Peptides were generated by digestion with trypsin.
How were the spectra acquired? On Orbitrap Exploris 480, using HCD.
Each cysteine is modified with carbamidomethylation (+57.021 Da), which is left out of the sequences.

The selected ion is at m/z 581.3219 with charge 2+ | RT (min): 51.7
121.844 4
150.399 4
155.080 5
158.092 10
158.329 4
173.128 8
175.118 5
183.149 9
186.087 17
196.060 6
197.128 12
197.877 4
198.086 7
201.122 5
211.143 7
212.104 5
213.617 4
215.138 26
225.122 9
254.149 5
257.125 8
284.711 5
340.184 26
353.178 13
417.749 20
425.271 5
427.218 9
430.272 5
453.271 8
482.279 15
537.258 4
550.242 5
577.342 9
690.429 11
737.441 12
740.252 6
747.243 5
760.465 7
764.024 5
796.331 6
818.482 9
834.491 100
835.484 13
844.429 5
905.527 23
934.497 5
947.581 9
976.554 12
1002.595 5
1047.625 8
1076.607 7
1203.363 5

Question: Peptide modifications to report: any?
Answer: No, none to report.

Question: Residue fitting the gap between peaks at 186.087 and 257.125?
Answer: Delta = 71.038; match: alanine (A) (residue mass 71.037).

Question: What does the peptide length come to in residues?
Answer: A total of 11 residues.

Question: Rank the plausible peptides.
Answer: NAASQLFAALR (99%)

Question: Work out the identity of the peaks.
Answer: 158.092 is a2+, 175.118 is y1+, 186.087 is b2+, 257.125 is b3+, 430.272 is y4+, 453.271 is y8++, 577.342 is y5+, 690.429 is y6+, 818.482 is y7+, 905.527 is y8+, 976.554 is y9+

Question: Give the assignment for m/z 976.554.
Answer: That peak, m/z 976.554, is y9+: the last 9 residues (ASQLFAALR), charge 1+.

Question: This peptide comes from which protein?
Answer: tRNA (32-2'-O)-methyltransferase regulator THADA (CELE_Y92H12A.5, W6RTG0), residues 876 to 886.